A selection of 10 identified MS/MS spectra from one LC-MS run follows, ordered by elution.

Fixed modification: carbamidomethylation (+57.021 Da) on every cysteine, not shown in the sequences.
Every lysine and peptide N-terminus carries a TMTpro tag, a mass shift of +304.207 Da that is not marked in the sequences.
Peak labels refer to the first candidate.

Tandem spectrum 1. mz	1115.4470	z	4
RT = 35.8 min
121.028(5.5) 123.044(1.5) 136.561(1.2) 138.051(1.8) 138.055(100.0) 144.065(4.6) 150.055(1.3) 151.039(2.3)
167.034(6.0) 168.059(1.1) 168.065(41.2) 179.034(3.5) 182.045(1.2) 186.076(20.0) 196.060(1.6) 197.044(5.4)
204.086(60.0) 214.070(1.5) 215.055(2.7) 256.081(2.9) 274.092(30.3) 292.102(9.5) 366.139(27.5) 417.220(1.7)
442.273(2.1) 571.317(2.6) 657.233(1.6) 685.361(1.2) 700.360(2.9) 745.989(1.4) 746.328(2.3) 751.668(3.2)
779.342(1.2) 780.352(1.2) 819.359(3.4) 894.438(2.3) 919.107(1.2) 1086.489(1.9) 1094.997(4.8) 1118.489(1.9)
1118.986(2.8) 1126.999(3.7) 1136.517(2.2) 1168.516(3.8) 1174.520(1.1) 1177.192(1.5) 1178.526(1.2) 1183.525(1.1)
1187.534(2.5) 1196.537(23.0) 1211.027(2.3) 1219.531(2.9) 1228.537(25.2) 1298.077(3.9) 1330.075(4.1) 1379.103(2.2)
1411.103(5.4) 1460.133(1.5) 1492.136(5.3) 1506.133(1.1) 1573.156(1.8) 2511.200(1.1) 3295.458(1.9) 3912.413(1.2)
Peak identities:
138.055,HexNAc fragment
144.065,HexNAc fragment
168.065,HexNAc-2H2O
186.076,HexNAc-H2O
204.086,HexNAc
274.092,NeuAc-H2O
292.102,NeuAc
366.139,HexHexNAc
417.220,y4
442.273,b1
571.317,b2
657.233,HexHexNAcNeuAc
700.360,b3
751.668,Y0^3+
819.359,Y1^3+
894.438,b5
1126.999,Y0^2+
1228.537,Y1^2+
1330.075,Y2^2+
1411.103,Y3^2+
1492.136,Y4^2+
1573.156,Y5^2+
Peptide matches:
- HEEGHM[Oxidation]LN[Glycan:HexNAc4Hex5NeuAc2]CTCFGQGR isolated at M+1 (0.90)
Chemical formula: C169[13C]7H278N34[15N]2O91S3 | Calculated mass: 4456.7570 Da | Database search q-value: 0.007 | Observed mass: 4457.759 Da (M+1 peak)

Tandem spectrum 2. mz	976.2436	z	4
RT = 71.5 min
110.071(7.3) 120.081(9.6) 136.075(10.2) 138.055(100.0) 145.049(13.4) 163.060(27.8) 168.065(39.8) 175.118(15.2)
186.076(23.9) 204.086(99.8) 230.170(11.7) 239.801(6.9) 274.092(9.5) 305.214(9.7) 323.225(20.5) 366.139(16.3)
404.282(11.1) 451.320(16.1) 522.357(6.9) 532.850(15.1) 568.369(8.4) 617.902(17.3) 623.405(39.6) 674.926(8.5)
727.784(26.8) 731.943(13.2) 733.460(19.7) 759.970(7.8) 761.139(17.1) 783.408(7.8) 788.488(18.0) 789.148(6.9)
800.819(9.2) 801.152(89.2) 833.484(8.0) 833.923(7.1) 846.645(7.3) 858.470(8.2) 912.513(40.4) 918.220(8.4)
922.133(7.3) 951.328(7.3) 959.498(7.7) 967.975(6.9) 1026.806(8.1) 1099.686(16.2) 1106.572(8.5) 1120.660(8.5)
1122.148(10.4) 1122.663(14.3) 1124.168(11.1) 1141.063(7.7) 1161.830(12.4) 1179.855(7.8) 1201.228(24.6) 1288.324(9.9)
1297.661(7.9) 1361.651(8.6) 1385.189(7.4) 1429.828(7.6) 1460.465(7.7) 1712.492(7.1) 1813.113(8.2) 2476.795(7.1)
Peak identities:
138.055,HexNAc fragment
168.065,HexNAc-2H2O
186.076,HexNAc-H2O
204.086,HexNAc
305.214,whole tag
366.139,HexHexNAc
404.282,b1
451.320,y1
522.357,y2
532.850,b4^2+
568.369,b5^2+
617.902,b6^2+
623.405,y3
674.926,b7^2+
731.943,b8^2+
733.460,Y0^3+
788.488,b9^2+
801.152,Y1^3+
1099.686,Y0^2+
1201.228,Y1^2+
Peptide matches:
- VLKDAVNN[Glycan:HexNAc2Hex8]ITAK isolated at M+1 (0.90)
Chemical formula: C144[13C]21H281N21[15N]6O77 | Calculated mass: 3899.9429 Da | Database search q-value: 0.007 | Observed mass: 3900.945 Da (M+1 peak)

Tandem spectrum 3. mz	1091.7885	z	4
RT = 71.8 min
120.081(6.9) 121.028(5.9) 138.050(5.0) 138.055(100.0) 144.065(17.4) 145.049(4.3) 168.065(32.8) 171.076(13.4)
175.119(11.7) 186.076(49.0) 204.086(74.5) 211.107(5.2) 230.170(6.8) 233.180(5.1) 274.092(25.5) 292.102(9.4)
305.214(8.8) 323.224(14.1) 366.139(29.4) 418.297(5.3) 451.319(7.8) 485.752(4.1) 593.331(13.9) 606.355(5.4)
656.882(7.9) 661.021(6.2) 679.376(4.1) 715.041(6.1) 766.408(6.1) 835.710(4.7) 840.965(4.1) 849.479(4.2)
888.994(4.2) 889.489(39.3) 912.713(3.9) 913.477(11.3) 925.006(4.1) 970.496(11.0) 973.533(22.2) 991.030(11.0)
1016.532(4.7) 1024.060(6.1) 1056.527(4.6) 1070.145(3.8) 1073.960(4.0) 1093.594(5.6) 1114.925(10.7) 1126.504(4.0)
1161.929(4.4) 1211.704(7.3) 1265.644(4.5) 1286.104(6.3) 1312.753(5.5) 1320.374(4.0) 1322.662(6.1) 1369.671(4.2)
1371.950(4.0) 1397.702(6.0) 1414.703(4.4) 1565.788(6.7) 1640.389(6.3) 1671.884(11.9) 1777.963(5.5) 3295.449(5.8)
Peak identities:
120.081,imm(F)
138.055,HexNAc fragment
144.065,HexNAc fragment
168.065,HexNAc-2H2O
186.076,HexNAc-H2O
204.086,HexNAc
274.092,NeuAc-H2O
292.102,NeuAc
305.214,whole tag
366.139,HexHexNAc
418.297,b1
451.319,y1
593.331,y14^3+
606.355,y8^2+
656.882,y9^2+
679.376,b3
766.408,b4
840.965,y13^2+
849.479,b5-64
889.489,y14^2+
913.477,b5
925.006,y15^2+
970.496,b6
973.533,y16^2+
1024.060,y17^2+
1114.925,Y0^3+
1211.704,y8
1312.753,y9
1397.702,b11
1565.788,b13
1671.884,Y0^2+
1777.963,y14
Peptide matches:
- IM[Oxidation]NSFGPSAATPAPPGVDTPPPSRPEK with O-linked sugar of composition HexNAc2Hex2NeuAc1 (+1021.360 Da); the site is not settled (0.90)
Observed mass: 4363.125 Da

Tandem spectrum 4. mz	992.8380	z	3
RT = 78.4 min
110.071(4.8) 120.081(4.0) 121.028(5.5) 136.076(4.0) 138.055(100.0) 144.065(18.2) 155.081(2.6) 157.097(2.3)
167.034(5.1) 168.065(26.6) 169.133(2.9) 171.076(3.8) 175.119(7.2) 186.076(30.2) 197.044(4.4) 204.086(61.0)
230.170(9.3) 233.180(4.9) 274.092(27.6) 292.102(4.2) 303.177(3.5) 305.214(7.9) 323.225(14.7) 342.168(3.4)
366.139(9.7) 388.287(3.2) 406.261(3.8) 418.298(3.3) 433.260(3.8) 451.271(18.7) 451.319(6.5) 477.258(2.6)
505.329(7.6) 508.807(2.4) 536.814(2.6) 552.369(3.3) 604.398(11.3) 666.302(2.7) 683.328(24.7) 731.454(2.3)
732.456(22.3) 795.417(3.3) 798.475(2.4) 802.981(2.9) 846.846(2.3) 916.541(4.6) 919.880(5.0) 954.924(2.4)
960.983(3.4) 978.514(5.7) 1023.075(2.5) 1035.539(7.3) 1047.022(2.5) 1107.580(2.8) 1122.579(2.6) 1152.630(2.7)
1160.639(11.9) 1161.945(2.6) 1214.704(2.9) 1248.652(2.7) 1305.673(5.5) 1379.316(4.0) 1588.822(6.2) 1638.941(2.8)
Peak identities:
138.055,HexNAc fragment
144.065,HexNAc fragment
155.081,internal-GP
157.097,internal-VG
168.065,HexNAc-2H2O
175.119,y1
186.076,HexNAc-H2O
204.086,HexNAc
274.092,NeuAc-H2O
292.102,NeuAc
305.214,whole tag
342.168,y6^2+
366.139,HexHexNAc
406.261,b1
505.329,b2
604.398,b3
666.302,y6-17
683.328,y6
732.456,b4
916.541,b6
978.514,y9
1035.539,y10
1160.639,Y0^2+
1214.704,b10
1248.652,y13
1305.673,y14
1588.822,y17
Peptide matches:
- TVVQPSVGAAAGPVVPPCPGR plus O-linked sugar of composition HexNAc1Hex1NeuAc1 (+656.228 Da), site not determined (0.90)
Observed mass: 2975.492 Da

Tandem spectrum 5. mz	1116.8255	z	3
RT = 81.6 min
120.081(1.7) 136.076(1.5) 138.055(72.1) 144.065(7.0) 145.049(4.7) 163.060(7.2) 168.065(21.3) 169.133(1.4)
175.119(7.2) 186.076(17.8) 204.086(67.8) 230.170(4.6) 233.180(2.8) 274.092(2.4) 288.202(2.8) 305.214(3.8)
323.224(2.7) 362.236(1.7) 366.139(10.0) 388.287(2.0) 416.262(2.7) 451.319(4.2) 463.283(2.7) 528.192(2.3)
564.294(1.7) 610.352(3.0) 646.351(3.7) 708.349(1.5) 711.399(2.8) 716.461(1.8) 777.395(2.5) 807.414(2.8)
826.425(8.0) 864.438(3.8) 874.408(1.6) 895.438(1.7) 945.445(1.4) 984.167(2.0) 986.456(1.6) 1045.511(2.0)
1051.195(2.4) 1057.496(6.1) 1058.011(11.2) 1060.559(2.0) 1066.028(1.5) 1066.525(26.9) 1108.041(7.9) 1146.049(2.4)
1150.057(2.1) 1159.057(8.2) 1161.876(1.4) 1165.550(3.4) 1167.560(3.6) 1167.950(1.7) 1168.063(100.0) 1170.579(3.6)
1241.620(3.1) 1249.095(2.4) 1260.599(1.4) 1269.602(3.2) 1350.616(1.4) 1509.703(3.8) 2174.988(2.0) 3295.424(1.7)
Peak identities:
120.081,imm(F)
138.055,HexNAc fragment
144.065,HexNAc fragment
168.065,HexNAc-2H2O
175.119,y1
186.076,HexNAc-H2O
204.086,HexNAc
288.202,y2
305.214,whole tag
362.236,b1
366.139,HexHexNAc
416.262,y3
463.283,b2
528.192,Hex2HexNAc
610.352,b3
646.351,y5
711.399,b4
777.395,y6
826.425,b5
874.408,y7-17
945.445,y8-17
986.456,b6
1057.496,b7
1066.525,Y0^2+
1168.063,Y1^2+
1170.579,b8
1241.620,b9
1269.602,Y2^2+
Peptide matches:
- GTFTDCALANMTEQIR carrying about 1216 Da of N-glycan of unsettled composition (0.90)
Observed mass: 3347.455 Da

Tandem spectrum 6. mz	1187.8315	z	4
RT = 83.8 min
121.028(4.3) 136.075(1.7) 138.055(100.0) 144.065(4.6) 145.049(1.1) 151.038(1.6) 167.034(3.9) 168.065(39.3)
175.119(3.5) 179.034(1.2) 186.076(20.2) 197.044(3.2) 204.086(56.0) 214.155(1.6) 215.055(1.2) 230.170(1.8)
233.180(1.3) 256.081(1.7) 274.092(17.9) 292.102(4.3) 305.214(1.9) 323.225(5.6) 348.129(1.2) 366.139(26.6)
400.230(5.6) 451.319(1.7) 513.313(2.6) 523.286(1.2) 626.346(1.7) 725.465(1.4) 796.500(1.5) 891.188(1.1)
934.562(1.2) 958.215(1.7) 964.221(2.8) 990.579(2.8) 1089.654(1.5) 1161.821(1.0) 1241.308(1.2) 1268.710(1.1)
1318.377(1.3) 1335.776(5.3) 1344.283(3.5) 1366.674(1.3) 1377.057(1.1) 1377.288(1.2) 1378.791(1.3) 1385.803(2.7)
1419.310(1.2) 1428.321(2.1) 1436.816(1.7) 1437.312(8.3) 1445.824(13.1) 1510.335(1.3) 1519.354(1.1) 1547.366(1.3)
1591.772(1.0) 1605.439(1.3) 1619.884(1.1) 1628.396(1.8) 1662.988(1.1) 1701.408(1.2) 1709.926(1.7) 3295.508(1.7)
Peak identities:
138.055,HexNAc fragment
144.065,HexNAc fragment
168.065,HexNAc-2H2O
175.119,y1
186.076,HexNAc-H2O
204.086,HexNAc
305.214,whole tag
366.139,HexHexNAc
400.230,y4
513.313,y5
725.465,y7
796.500,y8
964.221,Y1^3+
990.579,y10
1089.654,y11
1344.283,Y0^2+
1445.824,Y1^2+
1547.366,Y2^2+
1628.396,Y3^2+
Peptide matches:
- QLINALQINNTAVGHALVLPAGR, glycosylated (about 2061 Da of glycan, composition uncertain) (0.90)
Observed mass: 4747.297 Da

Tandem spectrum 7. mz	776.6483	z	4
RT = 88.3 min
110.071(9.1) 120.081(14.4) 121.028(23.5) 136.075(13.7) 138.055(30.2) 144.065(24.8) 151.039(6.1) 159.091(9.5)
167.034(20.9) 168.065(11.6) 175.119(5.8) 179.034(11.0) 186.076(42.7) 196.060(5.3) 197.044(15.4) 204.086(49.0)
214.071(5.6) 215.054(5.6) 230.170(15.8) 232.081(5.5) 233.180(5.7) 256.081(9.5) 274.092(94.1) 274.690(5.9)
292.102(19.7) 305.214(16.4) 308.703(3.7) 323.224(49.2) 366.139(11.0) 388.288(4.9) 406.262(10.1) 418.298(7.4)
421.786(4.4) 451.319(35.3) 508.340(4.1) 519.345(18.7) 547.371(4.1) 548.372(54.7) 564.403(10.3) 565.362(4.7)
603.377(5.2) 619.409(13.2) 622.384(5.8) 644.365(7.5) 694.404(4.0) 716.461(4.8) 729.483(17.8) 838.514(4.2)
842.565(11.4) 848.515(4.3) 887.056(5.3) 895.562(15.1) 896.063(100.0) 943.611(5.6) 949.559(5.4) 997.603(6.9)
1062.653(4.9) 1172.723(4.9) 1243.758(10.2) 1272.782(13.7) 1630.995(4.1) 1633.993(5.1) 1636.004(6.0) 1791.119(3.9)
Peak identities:
138.055,HexNAc fragment
144.065,HexNAc fragment
168.065,HexNAc-2H2O
186.076,HexNAc-H2O
204.086,HexNAc
274.092,NeuAc-H2O
274.690,y2^2+
292.102,NeuAc
305.214,whole tag
366.139,HexHexNAc
406.262,b1
451.319,y1
519.345,b2
548.372,y2
619.409,y3
729.483,b4
842.565,b5
848.515,y5
896.063,Y0^2+
943.611,b6
949.559,y6
997.603,Y1^2+
1062.653,y7
1172.723,b8
1243.758,b9
1272.782,y9
1791.119,Y0
Peptide matches:
- TLPILTTQAPK with O-linked sugar of composition HexNAc2Hex2NeuAc2 (+1312.455 Da) (unlocalised) (0.90)
Observed mass: 3102.564 Da

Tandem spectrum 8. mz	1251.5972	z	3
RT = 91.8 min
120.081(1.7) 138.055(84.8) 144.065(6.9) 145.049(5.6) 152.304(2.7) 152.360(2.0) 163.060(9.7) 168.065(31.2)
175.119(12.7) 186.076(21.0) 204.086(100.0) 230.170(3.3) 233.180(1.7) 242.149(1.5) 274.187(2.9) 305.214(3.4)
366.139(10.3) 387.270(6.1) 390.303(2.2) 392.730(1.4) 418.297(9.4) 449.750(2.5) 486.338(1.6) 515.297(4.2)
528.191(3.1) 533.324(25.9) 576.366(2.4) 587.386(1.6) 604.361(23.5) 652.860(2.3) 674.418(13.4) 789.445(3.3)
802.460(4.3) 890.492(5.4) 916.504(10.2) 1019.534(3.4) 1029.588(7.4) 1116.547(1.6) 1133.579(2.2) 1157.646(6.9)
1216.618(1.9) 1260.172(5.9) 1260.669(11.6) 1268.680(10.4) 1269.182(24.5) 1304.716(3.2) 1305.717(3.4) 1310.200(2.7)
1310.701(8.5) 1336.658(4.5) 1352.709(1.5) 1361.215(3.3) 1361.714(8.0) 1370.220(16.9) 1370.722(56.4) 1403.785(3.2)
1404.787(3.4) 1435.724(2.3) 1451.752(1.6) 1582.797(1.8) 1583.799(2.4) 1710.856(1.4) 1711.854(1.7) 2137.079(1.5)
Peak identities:
120.081,imm(F)
138.055,HexNAc fragment
144.065,HexNAc fragment
168.065,HexNAc-2H2O
175.119,y1
186.076,HexNAc-H2O
204.086,HexNAc
242.149,internal-LQ
274.187,y2
305.214,whole tag
366.139,HexHexNAc
387.270,y3
390.303,a1
418.297,b1
486.338,y4
528.191,Hex2HexNAc
533.324,b2
576.366,a3
587.386,y5
604.361,b3
674.418,y6
789.445,y7
802.460,b5
890.492,y8
916.504,b6
1019.534,y9
1029.588,b7
1116.547,y10-17
1133.579,y10
1157.646,b8
1268.680,Y0^2+
1269.182,Y0^2+ M+1
1304.716,b9
1305.717,b9 M+1
1361.714,y12-18
1370.220,Y1^2+
1403.785,b10
1404.787,b10 M+1
Peptide matches:
- LDAPTNLQFVN[Glycan:HexNAc2Hex5]ETDSTVLVR (0.90)
Chemical formula: C151[13C]7H259N29[15N]2O72 | Calculated mass: 3751.7734 Da | Precursor error: -1.0 ppm | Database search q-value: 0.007 | Observed mass: 3751.770 Da

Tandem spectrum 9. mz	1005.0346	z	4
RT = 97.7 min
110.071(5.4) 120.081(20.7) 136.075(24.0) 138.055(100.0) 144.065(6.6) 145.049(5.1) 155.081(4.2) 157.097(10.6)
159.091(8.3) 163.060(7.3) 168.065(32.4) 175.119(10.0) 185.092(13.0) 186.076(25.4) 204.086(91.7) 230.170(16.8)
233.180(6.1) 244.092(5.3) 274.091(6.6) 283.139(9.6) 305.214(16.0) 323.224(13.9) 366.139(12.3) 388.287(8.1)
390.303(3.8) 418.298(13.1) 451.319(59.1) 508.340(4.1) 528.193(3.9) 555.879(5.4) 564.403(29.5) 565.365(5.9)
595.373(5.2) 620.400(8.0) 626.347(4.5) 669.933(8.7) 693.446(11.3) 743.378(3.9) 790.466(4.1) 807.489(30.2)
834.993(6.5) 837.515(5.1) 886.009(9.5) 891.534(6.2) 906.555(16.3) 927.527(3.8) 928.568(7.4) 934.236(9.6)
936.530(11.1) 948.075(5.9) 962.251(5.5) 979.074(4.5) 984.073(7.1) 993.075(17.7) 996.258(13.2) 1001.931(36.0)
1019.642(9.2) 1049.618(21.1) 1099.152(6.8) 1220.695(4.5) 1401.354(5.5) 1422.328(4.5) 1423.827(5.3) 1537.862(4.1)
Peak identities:
120.081,imm(F)
138.055,HexNAc fragment
144.065,HexNAc fragment
168.065,HexNAc-2H2O
186.076,HexNAc-H2O
204.086,HexNAc
244.092,internal-NE
305.214,whole tag
366.139,HexHexNAc
390.303,a1
418.298,b1
451.319,y1
528.193,Hex2HexNAc
555.879,b4^2+
564.403,y2
565.365,b2
620.400,b5^2+
669.933,b6^2+
693.446,y3
790.466,y4-17
807.489,y4
834.993,b9^2+
891.534,b10^2+
906.555,y5
934.236,Y0^3+
948.075,b11^2+
1001.931,Y1^3+
1019.642,y6
Peptide matches:
- IFLKEVNDTLLVNELK plus an N-glycan near 1216 Da; its composition is open (0.90)
Observed mass: 4016.109 Da

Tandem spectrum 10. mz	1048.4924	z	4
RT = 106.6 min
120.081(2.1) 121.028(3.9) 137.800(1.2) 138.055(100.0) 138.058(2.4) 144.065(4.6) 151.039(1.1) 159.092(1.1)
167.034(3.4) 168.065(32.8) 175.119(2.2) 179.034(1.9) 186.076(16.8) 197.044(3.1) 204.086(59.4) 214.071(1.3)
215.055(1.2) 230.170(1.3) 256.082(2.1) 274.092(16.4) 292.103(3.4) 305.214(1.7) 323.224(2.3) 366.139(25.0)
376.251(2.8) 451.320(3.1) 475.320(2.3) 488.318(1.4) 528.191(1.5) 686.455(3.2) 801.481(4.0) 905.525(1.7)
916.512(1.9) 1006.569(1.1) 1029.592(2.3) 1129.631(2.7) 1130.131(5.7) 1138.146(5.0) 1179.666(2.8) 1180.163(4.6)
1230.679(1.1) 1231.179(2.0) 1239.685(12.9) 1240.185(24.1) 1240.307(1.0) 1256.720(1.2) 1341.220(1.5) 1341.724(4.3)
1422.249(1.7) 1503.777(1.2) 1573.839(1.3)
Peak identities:
138.055,HexNAc fragment
144.065,HexNAc fragment
168.065,HexNAc-2H2O
175.119,y1
186.076,HexNAc-H2O
204.086,HexNAc
274.092,NeuAc-H2O
292.103,NeuAc
305.214,whole tag
366.139,HexHexNAc
376.251,b1
475.320,b2
488.318,y4
528.191,Hex2HexNAc
686.455,y6
801.481,y7
916.512,y8
1029.592,y9
1138.146,Y0^2+
1239.685,y11-17
1256.720,y11
1341.220,Y2^2+
1341.724,Y2^2+ M+1
1422.249,Y3^2+
1573.839,y14
Peptide matches:
- AVN[Glycan:HexNAc4Hex5NeuAc1]ITSENLIDDVVSLIR isolated at M+2 (0.90)
Chemical formula: C166[13C]7H291N29[15N]2O86 | Calculated mass: 4187.9526 Da | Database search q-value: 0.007 | Observed mass: 4189.940 Da (M+2 peak)

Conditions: Derived from Homo sapiens. Digestion of the proteins employed trypsin. Acquired on Orbitrap Exploris 480 with HCD.